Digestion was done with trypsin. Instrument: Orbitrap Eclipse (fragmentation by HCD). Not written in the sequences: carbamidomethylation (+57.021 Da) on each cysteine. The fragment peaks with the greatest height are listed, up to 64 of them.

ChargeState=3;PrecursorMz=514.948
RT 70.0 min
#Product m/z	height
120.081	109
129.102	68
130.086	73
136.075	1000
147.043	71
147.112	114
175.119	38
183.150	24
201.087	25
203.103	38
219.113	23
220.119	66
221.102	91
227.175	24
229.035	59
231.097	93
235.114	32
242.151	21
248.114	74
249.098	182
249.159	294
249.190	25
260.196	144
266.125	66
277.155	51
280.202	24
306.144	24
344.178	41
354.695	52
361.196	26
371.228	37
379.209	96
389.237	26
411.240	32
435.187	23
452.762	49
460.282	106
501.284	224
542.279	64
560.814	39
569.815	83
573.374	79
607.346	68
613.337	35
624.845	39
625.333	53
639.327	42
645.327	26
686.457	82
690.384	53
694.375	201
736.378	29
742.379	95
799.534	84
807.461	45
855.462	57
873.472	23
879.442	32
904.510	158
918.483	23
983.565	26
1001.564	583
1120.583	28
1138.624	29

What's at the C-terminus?
Lysine [K].

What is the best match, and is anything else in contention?
YLQHPPISFAELK
Certainty: 99%
Other possibilities: none in contention

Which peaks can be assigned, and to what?
120.08 is Imm-F; 129.10 is y1-H2O; 130.09 is y1-NH3; 136.08 is Imm-Y; 147.11 is y1; 201.09 is internal AE; 219.11 is internal FA; 242.15 is internal LQ; 249.16 is a2; 260.20 is y2; 266.13 is internal QH; 277.16 is b2; 306.14 is internal SFA; 371.23 is y3-H2O; 379.21 is internal LQH; 389.24 is y3; 435.19 is internal SFAE; 452.76 is y8++; 460.28 is y4; 501.28 is y9++; 542.28 is b4; 560.81 is y10-H2O++; 569.82 is y10++; 607.35 is y5; 613.34 is internal PPISFA; 624.85 is y11-H2O++; 625.33 is y11-NH3++; 639.33 is b5; 645.33 is internal PISFAE; 690.38 is y12++; 694.38 is y6; 736.38 is b6; 807.46 is y7; 904.51 is y8; 918.48 is b8-H2O; 983.57 is y9-H2O; 1001.56 is y9; 1138.62 is y10

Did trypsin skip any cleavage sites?
Missed sites: 0.

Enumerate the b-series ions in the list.
b2, b4, b5 and b6.